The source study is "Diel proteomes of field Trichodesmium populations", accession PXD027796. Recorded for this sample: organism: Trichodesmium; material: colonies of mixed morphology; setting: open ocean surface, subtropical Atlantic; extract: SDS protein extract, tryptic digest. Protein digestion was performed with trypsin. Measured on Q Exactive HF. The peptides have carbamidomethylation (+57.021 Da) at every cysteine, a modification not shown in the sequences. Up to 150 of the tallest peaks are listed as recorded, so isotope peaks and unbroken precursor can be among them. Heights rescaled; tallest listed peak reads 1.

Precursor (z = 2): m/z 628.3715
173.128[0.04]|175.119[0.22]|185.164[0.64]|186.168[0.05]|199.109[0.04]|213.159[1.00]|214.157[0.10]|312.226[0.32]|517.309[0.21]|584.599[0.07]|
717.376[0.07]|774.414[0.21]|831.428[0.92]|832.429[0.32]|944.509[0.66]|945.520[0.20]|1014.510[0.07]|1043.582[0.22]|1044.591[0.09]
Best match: VLVLGGAEGATLR
Estimated confidence: 99%
Modifications: none
Monoisotopic mass: 1254.7296 Da
Intensity explained: 94%
Backbone bonds with an ion: 7 of 12
Order not fixed by the main ion series: V1-L2, A7-E8, G9-L12
Ions assigned: 175.12 is y1, 185.16 is a2, 186.17 is a2 iso1, 213.16 is b2, 312.23 is b3, 517.31 is y5, 717.38 is y7, 774.41 is y8, 831.43 is y9, 832.43 is y9 iso1, 944.51 is y10, 945.52 is y10 iso1, 1043.58 is y11, 1044.59 is y11 iso1